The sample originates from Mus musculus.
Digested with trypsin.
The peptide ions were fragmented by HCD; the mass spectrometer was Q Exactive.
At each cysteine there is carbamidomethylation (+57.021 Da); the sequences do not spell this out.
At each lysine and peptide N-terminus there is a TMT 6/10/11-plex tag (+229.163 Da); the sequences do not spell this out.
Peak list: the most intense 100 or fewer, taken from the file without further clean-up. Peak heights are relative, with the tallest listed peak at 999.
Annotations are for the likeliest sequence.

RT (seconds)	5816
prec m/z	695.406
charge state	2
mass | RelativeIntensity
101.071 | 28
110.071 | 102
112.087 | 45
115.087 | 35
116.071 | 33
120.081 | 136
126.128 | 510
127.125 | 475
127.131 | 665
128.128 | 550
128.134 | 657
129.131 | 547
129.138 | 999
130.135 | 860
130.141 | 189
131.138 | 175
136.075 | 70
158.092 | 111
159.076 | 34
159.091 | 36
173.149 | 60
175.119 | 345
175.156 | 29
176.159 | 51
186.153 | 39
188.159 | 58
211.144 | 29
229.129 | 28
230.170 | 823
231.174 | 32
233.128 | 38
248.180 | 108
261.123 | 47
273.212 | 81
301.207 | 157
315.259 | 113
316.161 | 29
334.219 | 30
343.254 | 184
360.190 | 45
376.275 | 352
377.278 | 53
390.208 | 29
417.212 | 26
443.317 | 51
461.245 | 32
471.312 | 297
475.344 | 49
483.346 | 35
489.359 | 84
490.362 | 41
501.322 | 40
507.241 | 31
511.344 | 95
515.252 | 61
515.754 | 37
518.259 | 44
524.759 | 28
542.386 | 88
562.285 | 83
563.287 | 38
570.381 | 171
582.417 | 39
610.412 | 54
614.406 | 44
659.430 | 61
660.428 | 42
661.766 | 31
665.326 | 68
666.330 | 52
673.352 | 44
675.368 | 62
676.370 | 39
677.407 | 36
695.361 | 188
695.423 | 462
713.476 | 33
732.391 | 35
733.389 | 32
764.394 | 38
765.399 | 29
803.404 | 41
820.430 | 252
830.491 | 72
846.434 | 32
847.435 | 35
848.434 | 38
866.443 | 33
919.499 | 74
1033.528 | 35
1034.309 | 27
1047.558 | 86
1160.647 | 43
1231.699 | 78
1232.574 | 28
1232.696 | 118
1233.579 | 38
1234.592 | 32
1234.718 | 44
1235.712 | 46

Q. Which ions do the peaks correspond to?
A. 175.119 y(1) +R | 461.245 y(5) | 820.430 y(8) +PYV | 919.499 y(9) +V | 1047.558 y(10) +Q | 343.254 b(1) +L | 471.312 b(2) +Q | 570.381 b(3) +V | 830.491 b(5) +PY | 158.092 y(1)-NH3 | 229.129 y(2)-NH3 | 316.161 y(3)-NH3 | 803.404 y(8)-NH3 | 315.259 a(1) | 443.317 a(2) | 542.386 a(3) | 360.190 int(VPY) | 417.212 int(PYVG) | 101.071 Imm-Q | 112.087 Imm-R-NH3 | 136.075 Imm-Y | 230.170 tag ion | 126.128 reporter | 127.125 reporter | 127.131 reporter | 128.128 reporter | 128.134 reporter | 129.131 reporter | 129.138 reporter | 130.135 reporter | 130.141 reporter | 131.138 reporter | 231.174 tag ion 13C

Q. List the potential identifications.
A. LQVPYVGASAR
ID confidence: 0.99
Other possibilities: n/a

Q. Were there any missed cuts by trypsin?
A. Count: 0.

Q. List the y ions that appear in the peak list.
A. y1, y5, y8, y9 and y10.

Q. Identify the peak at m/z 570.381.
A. The peak at m/z 570.381 belongs to b(3), i.e. the first 3 residues (LQV), charge 1+.